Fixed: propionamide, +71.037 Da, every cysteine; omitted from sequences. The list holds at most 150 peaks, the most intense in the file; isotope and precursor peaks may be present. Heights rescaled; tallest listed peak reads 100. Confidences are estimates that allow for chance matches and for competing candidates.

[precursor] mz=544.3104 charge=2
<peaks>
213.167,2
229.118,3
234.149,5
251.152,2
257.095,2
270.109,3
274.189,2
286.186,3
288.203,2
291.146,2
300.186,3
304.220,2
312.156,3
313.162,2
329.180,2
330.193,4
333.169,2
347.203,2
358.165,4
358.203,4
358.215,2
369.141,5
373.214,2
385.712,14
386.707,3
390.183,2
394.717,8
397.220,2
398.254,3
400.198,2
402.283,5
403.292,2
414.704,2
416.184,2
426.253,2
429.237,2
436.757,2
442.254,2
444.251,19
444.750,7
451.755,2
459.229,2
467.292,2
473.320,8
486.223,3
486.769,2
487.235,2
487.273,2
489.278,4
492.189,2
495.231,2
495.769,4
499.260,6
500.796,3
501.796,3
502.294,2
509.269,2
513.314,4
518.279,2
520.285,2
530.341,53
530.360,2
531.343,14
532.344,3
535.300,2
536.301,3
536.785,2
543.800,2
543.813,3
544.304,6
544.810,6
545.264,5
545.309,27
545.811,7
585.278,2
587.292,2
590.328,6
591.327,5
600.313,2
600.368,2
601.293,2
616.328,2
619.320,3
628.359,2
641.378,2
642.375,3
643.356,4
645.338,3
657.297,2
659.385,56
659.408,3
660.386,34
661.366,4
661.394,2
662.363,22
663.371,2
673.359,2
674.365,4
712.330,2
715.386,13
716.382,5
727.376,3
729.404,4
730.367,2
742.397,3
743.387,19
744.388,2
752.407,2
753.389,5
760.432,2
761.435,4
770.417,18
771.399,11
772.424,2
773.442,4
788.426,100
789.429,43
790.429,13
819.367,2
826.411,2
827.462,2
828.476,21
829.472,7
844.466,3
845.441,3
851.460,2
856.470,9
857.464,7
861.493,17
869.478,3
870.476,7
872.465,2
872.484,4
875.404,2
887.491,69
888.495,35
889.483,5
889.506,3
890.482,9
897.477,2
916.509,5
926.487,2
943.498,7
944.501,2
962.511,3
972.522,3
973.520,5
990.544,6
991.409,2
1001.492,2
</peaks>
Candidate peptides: {"SLVEEGAVKR": "confident"}
Formula: C46H82N14O16
Precursor mass error: +2.7 ppm
Share of listed intensity explained: 54%
Cleavages seen: 7 of 9
Measured neutral mass: 1086.606 Da
Termini: one end was not made by the enzyme
Stretches of unproven order: V8-R10
Annotation: 788.43 y7 | 887.49 y8 | 659.39 y6 | 530.34 y5 | 789.43 y7 iso1 | 888.50 y8 iso1 | 660.39 y6 iso1 | 444.25 y8^2+ | 770.42 y7-18 | 385.71 y7-18^2+ | 531.34 y5 iso1 | 790.43 y7 iso2 | 771.40 y7-17 | 394.72 y7^2+ | 473.32 y4 | 444.75 y8^2+ iso1 | 870.48 y8-17 | 402.28 y3 | 513.31 y5-17 | 330.19 y6^2+ | 500.80 y9^2+ | 229.12 int(VE) | 889.51 y8 iso2 | 532.34 y5 iso2 | 286.19 y2-17 | 869.48 y8-18 | 641.38 y6-18 | 429.24 b4 | 535.30 prec-18^2+ | 661.39 y6 iso2

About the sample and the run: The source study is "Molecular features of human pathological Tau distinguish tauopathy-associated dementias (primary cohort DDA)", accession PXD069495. The origin of the sample is Homo sapiens. The proteins had been digested by trypsin. The instrument used was timsTOF Pro.